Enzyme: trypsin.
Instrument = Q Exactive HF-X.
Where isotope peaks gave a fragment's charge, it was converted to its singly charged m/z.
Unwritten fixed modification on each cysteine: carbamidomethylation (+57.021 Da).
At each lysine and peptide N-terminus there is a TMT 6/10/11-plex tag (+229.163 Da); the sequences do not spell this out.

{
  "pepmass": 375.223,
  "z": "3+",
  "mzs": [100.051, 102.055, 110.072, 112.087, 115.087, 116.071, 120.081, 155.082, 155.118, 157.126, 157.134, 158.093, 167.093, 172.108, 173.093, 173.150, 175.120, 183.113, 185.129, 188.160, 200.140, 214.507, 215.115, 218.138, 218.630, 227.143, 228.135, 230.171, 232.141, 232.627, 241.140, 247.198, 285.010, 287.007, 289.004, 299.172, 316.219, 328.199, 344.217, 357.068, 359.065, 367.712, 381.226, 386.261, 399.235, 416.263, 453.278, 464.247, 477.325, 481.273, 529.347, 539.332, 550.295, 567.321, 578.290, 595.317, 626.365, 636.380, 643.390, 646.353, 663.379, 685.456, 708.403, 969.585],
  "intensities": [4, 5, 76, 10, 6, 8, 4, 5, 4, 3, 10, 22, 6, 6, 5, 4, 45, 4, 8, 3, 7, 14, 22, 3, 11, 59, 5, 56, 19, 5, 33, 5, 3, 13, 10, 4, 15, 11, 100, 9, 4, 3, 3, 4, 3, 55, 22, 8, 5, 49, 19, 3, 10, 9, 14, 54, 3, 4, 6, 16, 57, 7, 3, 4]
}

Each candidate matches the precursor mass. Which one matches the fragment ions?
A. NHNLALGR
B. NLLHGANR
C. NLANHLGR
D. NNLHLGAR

Answer: A
b and y ion matches: 10 for A, 2 for B, 3 for C and 4 for D.

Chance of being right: 99%
Peak identities: [(110.072, "immonium H"), (112.087, "immonium R-17"), (157.134, "internal LA-28"), (158.093, "y1-17"), (175.120, "y1"), (185.129, "internal LA"), (200.140, "internal NL-28"), (215.115, "y2-17"), (228.135, "internal NL"), (230.171, "whole tag"), (232.141, "y2"), (232.627, "b2-17^2"), (241.140, "b2^2"), (299.172, "internal NLA"), (316.219, "a1"), (328.199, "y3-17"), (344.217, "b1"), (399.235, "y4-17"), (416.263, "y4"), (453.278, "a2"), (464.247, "b2-17"), (481.273, "b2"), (529.347, "y5"), (567.321, "a3"), (578.290, "b3-17"), (595.317, "b3"), (626.365, "y6-17"), (643.390, "y6"), (708.403, "b4")]